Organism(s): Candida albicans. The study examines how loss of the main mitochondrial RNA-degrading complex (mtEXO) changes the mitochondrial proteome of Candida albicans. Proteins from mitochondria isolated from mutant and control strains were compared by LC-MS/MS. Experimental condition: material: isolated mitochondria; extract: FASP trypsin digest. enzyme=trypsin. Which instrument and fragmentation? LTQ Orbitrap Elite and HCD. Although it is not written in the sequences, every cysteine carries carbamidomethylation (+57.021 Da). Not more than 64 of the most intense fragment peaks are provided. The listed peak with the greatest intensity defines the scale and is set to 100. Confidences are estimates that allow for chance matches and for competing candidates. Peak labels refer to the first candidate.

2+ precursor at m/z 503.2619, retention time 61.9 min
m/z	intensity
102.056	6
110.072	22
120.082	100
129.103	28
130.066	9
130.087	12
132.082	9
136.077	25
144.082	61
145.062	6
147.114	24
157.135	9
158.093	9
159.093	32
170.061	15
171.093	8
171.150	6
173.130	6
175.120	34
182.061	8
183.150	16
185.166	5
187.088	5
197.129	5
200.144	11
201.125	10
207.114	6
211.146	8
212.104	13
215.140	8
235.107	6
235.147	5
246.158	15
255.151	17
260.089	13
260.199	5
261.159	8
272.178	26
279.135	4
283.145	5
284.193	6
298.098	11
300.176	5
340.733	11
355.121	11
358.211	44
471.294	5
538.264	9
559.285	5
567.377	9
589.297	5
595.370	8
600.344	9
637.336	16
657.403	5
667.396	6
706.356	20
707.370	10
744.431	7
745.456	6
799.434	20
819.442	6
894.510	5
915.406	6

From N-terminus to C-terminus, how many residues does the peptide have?
It contains 8 residues.

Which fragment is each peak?
120.082 is immonium F | 159.093 is immonium W | 129.103 is y1-H2O | 272.178 is a2 | 147.114 is y1 | 110.072 is immonium H | 706.356 is y6 | 130.087 is y1-NH3 | 819.442 is y7 | 559.285 is y5 | 300.176 is b2

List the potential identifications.
  WLFSTSHK, probability 99%

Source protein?
Cytochrome c oxidase subunit 1 (COX1, P0C8K9), residues 7 to 14.

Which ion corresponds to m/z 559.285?
m/z 559.285, ion y5, the last 5 residues (STSHK), charge 1+.